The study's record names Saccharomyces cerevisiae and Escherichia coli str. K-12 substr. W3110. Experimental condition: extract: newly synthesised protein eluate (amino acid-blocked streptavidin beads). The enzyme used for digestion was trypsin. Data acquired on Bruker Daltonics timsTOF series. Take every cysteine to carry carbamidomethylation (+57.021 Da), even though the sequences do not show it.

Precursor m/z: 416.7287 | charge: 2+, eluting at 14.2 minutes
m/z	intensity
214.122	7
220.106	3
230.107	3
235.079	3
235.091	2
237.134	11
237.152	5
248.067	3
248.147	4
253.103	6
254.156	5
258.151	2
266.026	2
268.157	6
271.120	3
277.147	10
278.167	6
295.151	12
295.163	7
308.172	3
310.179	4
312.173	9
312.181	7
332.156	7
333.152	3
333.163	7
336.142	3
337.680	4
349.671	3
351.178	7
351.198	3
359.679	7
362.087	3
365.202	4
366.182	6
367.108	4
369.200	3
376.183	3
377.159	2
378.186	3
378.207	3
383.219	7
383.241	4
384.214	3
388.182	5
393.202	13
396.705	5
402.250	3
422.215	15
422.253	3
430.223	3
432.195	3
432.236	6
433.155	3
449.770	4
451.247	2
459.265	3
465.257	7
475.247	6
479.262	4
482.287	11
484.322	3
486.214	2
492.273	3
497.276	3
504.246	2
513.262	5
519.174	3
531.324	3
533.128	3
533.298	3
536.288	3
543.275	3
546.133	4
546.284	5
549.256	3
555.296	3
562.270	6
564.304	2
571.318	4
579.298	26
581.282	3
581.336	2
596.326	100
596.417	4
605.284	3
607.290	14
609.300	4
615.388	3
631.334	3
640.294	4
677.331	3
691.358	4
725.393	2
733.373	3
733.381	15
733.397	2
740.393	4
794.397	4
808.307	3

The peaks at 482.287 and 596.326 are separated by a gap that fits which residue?
A gap of 114.039 fits asparagine (N), residue mass 114.043.

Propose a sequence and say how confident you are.
VHNVAHR - 0.95

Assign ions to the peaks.
237.134: b2, 295.151: y2-NH3, 308.172: VAH internal, 312.181: y2, 333.163: b3-H2O, 351.178: b3, 366.182: y3-NH3, 383.219: y3, 422.215: HNVA internal, 432.236: b4-H2O, 465.257: y4-NH3, 482.287: y4, 579.298: y5-NH3, 596.326: y5, 733.381: y6

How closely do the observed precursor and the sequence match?
Theory gives m/z 416.7305; the error is then -4.2 ppm.

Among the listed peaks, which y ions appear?
y2, y3, y4, y5 and y6.

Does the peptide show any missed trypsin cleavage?
Missed sites: 0.